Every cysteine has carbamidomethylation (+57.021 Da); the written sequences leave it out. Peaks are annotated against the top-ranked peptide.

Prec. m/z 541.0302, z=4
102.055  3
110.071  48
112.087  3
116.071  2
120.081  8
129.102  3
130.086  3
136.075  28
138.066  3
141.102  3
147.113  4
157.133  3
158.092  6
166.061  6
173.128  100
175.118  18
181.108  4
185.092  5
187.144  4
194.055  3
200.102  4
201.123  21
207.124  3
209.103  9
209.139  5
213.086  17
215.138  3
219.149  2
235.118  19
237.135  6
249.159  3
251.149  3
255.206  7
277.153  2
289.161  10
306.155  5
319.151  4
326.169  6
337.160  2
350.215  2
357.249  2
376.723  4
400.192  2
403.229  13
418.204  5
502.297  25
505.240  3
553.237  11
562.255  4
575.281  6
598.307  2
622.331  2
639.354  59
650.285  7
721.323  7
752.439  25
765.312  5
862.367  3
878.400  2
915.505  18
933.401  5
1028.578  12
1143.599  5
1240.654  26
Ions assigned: y1 = 175.118, y3 = 403.229, y4 = 502.297, y5 = 639.354, y6 = 752.439, y6^2 = 376.723, y7 = 915.505, y8 = 1028.578, y10 = 1240.654, y15^3 = 598.307, b2 = 201.123, y1-NH3 = 158.092, y5-NH3 = 622.331, a2 = 173.128, int(HA-CO) = 181.108, int(DP-CO) = 185.092, int(AQ) = 200.102, int(PH-CO) = 207.124, int(HA) = 209.103, int(HV-CO) = 209.139, int(DP) = 213.086, int(PH) = 235.118, int(HV) = 237.135, int(LY-CO) = 249.159, int(LH) = 251.149, int(LY) = 277.153, int(APH) = 306.155, int(PDL) = 326.169, int(HAQ) = 337.160, int(LHV) = 350.215, int(PHAQTD) = 650.285, Imm-E = 102.055, Imm-H = 110.071, Imm-R-NH3 = 112.087, Imm-Y = 136.075
First choice: SLAPHAQTDPDLYLHVVER [near certain]
PTMs: none
Elemental formula: C96H149N27O30
Precursor mass error: -2.2 ppm
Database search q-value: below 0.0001
Protein: 4-hydroxybutyryl-CoA dehydratase/vinylacetyl-CoA-Delta-isomerase (HMPREF9195_01869, A0AA87NQI7)
Position in protein: 158-176
Measured neutral mass: 2160.092 Da
Order not shown by the fragments: S1-L2, A3-P4, H5-D9, P10-D11, V17-E18

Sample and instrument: Experimental condition: material: cell pellet. The sample was digested using trypsin. MS/MS acquired on Q Exactive.